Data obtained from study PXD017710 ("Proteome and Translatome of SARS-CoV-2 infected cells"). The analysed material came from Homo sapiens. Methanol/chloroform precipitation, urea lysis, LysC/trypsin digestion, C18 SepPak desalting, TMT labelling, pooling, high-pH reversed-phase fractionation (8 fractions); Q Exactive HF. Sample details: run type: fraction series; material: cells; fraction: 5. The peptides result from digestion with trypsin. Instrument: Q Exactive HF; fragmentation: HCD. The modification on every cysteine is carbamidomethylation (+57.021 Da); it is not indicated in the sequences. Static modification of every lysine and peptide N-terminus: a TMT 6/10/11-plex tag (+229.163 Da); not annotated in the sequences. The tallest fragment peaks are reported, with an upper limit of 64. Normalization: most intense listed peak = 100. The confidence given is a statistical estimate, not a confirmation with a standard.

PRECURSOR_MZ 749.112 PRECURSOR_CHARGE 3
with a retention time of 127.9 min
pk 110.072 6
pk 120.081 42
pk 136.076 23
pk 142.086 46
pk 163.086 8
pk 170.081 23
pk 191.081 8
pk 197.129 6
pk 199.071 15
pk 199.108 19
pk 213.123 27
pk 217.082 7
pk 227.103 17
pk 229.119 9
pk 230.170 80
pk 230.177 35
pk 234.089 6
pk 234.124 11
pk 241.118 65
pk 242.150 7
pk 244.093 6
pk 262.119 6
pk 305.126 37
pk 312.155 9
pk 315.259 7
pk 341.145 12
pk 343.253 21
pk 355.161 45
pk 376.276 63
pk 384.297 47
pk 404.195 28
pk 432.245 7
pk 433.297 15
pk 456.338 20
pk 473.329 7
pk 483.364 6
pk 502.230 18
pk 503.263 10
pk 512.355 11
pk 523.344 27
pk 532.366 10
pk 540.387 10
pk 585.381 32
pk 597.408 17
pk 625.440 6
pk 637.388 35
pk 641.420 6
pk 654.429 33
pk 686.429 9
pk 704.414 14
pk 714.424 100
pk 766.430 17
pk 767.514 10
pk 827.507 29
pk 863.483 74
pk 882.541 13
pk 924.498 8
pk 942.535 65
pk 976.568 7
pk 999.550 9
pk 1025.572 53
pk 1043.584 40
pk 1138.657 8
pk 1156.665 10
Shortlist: {"ILEEIDTLILPENFK": "confident"}
Mods: only the fixed ones
Formula: C99[13C]8H175N19[15N]2O30
Intensity explained: 57%
Backbone bonds with an ion: 14 of 14
Organism: Homo sapiens
Neutral mass: 2244.314 Da
Peak annotations: imm. F 120.081; int DT-H2O 199.071; int PE-CO 199.108; int DT 217.082; int PE 227.103; int ID 229.119; tag ion 230.170; int NF-CO 234.124; int EN 244.093; int NF 262.119; a1 315.259; int PEN 341.145; b1 343.253; y1 376.276; y5++ 432.245; b2 456.338; y2 523.344; b3 585.381; y3 637.388; a4 686.429; b4 714.424; y4 766.430; b5 827.507; y5 863.483; b6 942.535; y6 976.568; b7-H2O 1025.572; b7 1043.584; b8-H2O 1138.657; b8 1156.665